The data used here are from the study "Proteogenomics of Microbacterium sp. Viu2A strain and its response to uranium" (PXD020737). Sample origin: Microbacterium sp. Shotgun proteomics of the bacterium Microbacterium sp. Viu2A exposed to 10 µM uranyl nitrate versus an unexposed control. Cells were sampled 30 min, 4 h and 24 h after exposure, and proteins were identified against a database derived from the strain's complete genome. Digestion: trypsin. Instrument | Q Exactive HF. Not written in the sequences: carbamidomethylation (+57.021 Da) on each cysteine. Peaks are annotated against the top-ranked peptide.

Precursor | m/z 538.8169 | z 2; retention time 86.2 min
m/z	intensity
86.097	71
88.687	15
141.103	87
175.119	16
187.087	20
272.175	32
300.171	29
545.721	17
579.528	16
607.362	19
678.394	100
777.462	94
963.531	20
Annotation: 175.119: y1, 607.362: y5, 678.394: y6, 777.462: y7, 300.171: b2, 272.175: a2, 86.097: imm L/I
Ranking:
  IWVAGYIVR: 99%
Monoisotopic mass: 1075.6179 Da | Mass error: +1.3 ppm | Protein match: Carbamoyl phosphate synthase small chain (carA, A0A4Y4B5E5) | Position in protein: 89-97